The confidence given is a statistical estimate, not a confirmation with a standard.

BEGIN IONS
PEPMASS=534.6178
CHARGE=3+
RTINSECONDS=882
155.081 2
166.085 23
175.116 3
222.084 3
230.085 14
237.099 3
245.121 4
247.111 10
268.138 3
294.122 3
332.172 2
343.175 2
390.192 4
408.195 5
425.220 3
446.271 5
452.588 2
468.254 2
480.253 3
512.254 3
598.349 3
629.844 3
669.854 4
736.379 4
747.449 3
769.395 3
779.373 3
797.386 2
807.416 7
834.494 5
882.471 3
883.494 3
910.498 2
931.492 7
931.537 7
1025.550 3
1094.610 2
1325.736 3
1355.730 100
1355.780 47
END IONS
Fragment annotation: 1355.73 -> y13, 247.11 -> b2, 931.54 -> y9, 446.27 -> y4, 834.49 -> y8, 245.12 -> y2-NH3, 669.85 -> y13-NH3^2, 175.12 -> y1, 425.22 -> int. PGNR, 629.84 -> y12^2, 747.45 -> y7, 155.08 -> int. PG, 452.59 -> y13^3
Assignment: VM[Oxidation]PGNRPSTSILASR
Confidence in the match: near certain, 99%
Calculated mass: 1600.8355 Da
Precursor mass error: -2.5 ppm
Matched intensity: 48%
Bonds covered: 7 of 14
Neutral mass: 1600.832 Da
Order not shown by the fragments: V1-M2, G4-R6, T9-I11, L12-S14

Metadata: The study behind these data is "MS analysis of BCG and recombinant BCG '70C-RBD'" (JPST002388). The study checks expression of a recombinant fusion protein (MPB70 C-terminal region with the SARS-CoV-2 spike receptor-binding domain) in Mycobacterium bovis BCG. Culture filtrate and cell lysate of parental BCG and recombinant BCG 70C-RBD were separated by SDS-PAGE, and bands near 40 and 60 kDa were analysed by LC-MS/MS. Experimental condition: organism: Mycobacterium bovis BCG; medium: Sauton medium; extract: SDS-PAGE gel band, in-gel trypsin digest. The proteins underwent trypsin digestion. MS used: TripleTOF 5600.